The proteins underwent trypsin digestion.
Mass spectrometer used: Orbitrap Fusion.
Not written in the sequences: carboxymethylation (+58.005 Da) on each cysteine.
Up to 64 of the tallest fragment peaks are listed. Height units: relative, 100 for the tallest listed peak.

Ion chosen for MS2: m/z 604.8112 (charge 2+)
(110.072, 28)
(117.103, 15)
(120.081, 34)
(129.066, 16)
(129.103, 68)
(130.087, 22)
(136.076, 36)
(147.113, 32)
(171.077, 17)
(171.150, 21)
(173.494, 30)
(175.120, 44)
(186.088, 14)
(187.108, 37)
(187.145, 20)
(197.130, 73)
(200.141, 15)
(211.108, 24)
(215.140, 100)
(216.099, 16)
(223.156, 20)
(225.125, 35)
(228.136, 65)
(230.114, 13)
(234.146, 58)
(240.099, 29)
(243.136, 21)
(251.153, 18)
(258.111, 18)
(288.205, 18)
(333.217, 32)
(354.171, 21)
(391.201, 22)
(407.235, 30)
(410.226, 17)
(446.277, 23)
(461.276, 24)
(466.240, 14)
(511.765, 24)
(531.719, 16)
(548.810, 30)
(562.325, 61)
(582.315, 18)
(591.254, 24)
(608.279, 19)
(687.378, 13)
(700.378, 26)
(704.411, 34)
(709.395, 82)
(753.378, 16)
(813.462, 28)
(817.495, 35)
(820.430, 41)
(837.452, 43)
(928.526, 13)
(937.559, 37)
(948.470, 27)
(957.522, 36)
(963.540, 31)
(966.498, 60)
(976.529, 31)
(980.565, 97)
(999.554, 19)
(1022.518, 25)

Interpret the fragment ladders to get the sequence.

Precursor m/z 604.8112 at 2+ works out to 1207.608 Da neutral mass.

With water plus a proton (19.018) as the starting point, the y ladder from the C-terminus reads:
y1 147.113: +128.095 = K
y2 234.146: +87.033 = S
y3 333.217: +99.071 = V
y4 461.276: +128.059 = Q
y5 562.325: +101.049 = T
y6 709.395: +147.070 = F
y7 837.452: +128.057 = Q
y8 966.498: +129.046 = E
The whole peptide (MH+) lies 242.12 above the last y ion, matching a gap that could be E + L/I, or N + Q

That gives <242.12>EQFTQVSK; these steps do not settle the rest.

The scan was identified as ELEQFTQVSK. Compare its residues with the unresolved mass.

EL accounts for the 242.12 gap (calc. 242.127).
The peptide's calculated mass is 1207.608 Da.

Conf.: 99%
Peak labels:
a(2) 215.14
y(6) 709.40
y(1)-H2O 129.10
y(5) 562.33
y(8) 966.50
y(2) 234.15
y(7) 837.45
y(7)-NH3 820.43
b(2)-H2O 225.13
imm. F 120.08
y(1) 147.11
y(3) 333.22
y(4) 461.28
y(1)-NH3 130.09
b(2) 243.14
b(3)-H2O 354.17
y(7)-H2O²⁺ 410.23